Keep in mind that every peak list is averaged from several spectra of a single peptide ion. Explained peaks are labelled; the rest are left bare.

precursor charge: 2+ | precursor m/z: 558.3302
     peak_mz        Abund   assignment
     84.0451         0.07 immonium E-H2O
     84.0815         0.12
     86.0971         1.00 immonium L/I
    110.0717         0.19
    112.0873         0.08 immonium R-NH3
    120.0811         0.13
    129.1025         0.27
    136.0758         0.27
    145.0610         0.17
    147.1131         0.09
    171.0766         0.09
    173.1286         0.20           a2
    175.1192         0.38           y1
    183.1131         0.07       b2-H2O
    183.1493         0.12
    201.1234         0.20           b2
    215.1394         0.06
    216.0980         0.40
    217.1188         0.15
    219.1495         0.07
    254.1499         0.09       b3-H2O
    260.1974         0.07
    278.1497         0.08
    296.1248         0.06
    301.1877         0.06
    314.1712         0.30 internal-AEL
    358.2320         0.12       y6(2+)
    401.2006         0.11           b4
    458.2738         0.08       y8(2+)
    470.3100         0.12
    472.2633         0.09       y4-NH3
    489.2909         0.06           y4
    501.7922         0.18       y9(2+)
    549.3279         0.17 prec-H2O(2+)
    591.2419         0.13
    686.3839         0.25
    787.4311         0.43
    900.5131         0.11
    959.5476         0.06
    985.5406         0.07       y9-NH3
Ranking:
1. ISAELLASRR (firm, 99%)
Mods: none; Organism: Escherichia coli; Residues whose order the peaks leave open: A3-E4, A7-R9

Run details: Taxonomy: Escherichia coli. Spectra were acquired by HCD fragmentation.